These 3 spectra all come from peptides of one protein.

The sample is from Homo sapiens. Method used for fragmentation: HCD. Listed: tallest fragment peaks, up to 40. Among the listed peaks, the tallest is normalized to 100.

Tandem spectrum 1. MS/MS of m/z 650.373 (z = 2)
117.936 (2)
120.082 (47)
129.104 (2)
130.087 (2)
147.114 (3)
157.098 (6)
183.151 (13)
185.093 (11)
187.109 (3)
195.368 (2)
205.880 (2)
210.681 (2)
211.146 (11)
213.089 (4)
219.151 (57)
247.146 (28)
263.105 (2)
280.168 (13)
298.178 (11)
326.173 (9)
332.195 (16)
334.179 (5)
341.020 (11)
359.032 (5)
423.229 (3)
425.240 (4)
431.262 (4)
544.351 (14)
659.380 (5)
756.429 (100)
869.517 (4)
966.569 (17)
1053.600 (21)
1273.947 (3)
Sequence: FVSPLPDIVGQK [near certain, 99%]
Explained peaks:
* 120.082 = imm. F
* 129.104 = y1-18
* 130.087 = y1-17
* 147.114 = y1
* 157.098 = int(VG)
* 183.151 = int(PL-28)
* 185.093 = int(SP)
* 187.109 = int(VS)
* 211.146 = int(PL)
* 213.089 = int(PD)
* 219.151 = a2
* 247.146 = b2
* 280.168 = int(SPL-18)
* 298.178 = int(SPL)
* 326.173 = int(LPD)
* 332.195 = y3
* 334.179 = b3
* 423.229 = int(PLPD)
* 425.240 = int(PDIV)
* 431.262 = y4
* 544.351 = y5
* 659.380 = y6
* 756.429 = y7
* 869.517 = y8
* 966.569 = y9
* 1053.600 = y10

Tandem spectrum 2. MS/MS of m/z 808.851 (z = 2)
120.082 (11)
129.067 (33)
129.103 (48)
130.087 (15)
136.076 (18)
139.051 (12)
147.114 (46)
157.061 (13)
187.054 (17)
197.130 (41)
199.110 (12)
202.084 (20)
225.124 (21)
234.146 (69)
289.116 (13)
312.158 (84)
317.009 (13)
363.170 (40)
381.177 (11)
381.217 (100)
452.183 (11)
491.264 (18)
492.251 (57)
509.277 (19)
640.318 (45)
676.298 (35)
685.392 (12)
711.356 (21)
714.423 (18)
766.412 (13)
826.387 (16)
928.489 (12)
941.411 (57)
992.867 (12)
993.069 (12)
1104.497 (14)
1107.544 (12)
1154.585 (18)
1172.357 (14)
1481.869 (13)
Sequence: [-17.0265]-QISSNYDDAMQFSK [near certain, 99%]
Explained peaks:
* 120.082 = imm. F
* 129.103 = y1-18
* 130.087 = y1-17
* 136.076 = imm. Y
* 147.114 = y1
* 197.130 = a2
* 202.084 = int(SN)
* 225.124 = b2
* 234.146 = y2
* 289.116 = int(SSN)
* 312.158 = b3
* 363.170 = int(QFS)
* 381.177 = b4-18
* 381.217 = y3
* 452.183 = int(SSNY)
* 491.264 = y4-18
* 492.251 = y4-17
* 509.277 = y4
* 640.318 = y5
* 676.298 = b6
* 711.356 = y6
* 826.387 = y7
* 941.411 = y8

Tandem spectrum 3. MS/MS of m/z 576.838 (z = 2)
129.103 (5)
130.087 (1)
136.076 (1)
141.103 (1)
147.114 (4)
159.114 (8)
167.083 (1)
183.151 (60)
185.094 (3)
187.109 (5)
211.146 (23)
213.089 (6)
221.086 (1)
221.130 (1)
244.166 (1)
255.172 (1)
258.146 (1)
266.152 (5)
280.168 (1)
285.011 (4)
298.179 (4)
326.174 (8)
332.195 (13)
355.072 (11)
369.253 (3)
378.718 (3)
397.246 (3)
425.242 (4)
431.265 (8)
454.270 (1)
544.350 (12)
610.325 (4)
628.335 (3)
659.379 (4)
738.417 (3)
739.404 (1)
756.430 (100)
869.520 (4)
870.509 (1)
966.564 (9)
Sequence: VSPLPDIVGQK [near certain, 99%]
Explained peaks:
* 129.103 = y1-18
* 130.087 = y1-17
* 147.114 = y1
* 159.114 = a2
* 167.083 = int(SP-18)
* 183.151 = int(PL-28)
* 185.094 = int(SP)
* 187.109 = b2
* 211.146 = int(PL)
* 213.089 = int(PD)
* 258.146 = y2-17
* 266.152 = b3-18
* 280.168 = int(SPL-18)
* 298.179 = int(SPL)
* 326.174 = int(LPD)
* 332.195 = y3
* 369.253 = a4
* 378.718 = y7^2
* 397.246 = b4
* 425.242 = int(PDIV)
* 431.265 = y4
* 544.350 = y5
* 610.325 = int(PDIVGQ)
* 659.379 = y6
* 738.417 = y7-18
* 739.404 = y7-17
* 756.430 = y7
* 869.520 = y8
* 966.564 = y9

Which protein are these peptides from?
Zinc finger protein 281 (ZNF281, Q9Y2X9).

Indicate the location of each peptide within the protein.
FVSPLPDIVGQK (482-493), VSPLPDIVGQK (483-493), QISSNYDDAMQFSK (526-539).

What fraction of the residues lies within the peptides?
3% coverage, from 26 of 895 residues.